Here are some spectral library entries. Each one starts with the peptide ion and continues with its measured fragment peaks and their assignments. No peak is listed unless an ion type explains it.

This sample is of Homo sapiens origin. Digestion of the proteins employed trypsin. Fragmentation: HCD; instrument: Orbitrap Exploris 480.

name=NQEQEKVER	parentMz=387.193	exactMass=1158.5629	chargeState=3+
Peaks
175.118:0.61 y1
226.081:0.14 b2-NH3
240.097:0.19 internal QE-H2O
257.651:0.11 y4-NH3(2+)
258.108:0.11 internal QE
266.165:0.22 y4(2+)
286.149:0.18 y2-H2O
304.160:0.82 y2
321.681:0.40 y5-H2O(2+)
330.684:0.11 y5(2+)
394.714:0.17 y6(2+)
403.228:1.00 y3
450.231:0.53 y7-H2O(2+)
459.236:0.19 y7(2+)
514.257:0.24 y8-H2O(2+)
514.753:0.33 y8-NH3(2+)
531.322:0.34 y4
660.362:0.28 y5
Conf.: 99%

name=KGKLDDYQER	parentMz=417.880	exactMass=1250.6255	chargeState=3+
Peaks
136.075:0.98 immonium Y
175.118:1.00 y1
186.122:0.36 b2
304.161:0.36 y2
415.194:0.21 y3-NH3
432.217:0.68 y3
595.283:0.49 y4
710.313:0.25 y5
825.333:0.20 y6
938.419:0.33 y7
Conf.: 99%

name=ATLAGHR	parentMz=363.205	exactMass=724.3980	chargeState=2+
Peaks
110.071:0.81 immonium H
112.087:0.12 immonium R-NH3
145.097:0.25 a2
155.081:0.18 b2-H2O
158.092:0.10 y1-NH3
173.092:0.25 b2
175.118:1.00 y1
195.087:0.11 internal GH
268.164:0.16 b3-H2O
277.164:0.18 y5(2+)
312.179:0.16 y2
354.694:0.16 p-NH3(2+)
369.200:0.37 y3
440.235:0.88 y4
553.318:0.43 y5
Conf.: 98%